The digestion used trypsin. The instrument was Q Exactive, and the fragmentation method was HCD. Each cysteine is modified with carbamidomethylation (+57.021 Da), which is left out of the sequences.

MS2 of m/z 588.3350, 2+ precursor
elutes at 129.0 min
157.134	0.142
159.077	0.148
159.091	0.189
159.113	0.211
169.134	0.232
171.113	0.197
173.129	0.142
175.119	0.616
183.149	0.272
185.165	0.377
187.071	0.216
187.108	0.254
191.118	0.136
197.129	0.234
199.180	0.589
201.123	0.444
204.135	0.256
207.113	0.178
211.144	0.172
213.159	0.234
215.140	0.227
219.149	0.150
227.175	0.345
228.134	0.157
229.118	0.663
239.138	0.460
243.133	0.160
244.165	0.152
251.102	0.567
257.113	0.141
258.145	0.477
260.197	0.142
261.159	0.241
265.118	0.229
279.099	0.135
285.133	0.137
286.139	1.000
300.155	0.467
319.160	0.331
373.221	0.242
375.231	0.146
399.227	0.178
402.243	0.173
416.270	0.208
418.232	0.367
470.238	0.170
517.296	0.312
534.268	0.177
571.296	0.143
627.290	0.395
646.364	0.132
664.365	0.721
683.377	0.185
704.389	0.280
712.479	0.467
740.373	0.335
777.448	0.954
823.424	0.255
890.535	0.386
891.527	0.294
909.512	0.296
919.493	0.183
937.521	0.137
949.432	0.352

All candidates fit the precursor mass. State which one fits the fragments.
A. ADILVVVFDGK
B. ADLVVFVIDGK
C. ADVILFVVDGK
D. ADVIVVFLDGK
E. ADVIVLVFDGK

Candidate C, ADVILFVVDGK. Match counts for b and y ions: 5 for A, 6 for B, 10 for C, 7 for D and 7 for E.

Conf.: high, 99%
Assignments:
m/z 159.08: a(2)
m/z 187.07: b(2)
m/z 187.11: y(2)-NH3
m/z 204.14: y(2)
m/z 258.15: a(3)
m/z 286.14: b(3)
m/z 319.16: y(3)
m/z 399.23: b(4)
m/z 418.23: y(4)
m/z 517.30: y(5)
m/z 646.36: y(6)-H2O
m/z 664.37: y(6)
m/z 777.45: y(7)
m/z 890.54: y(8)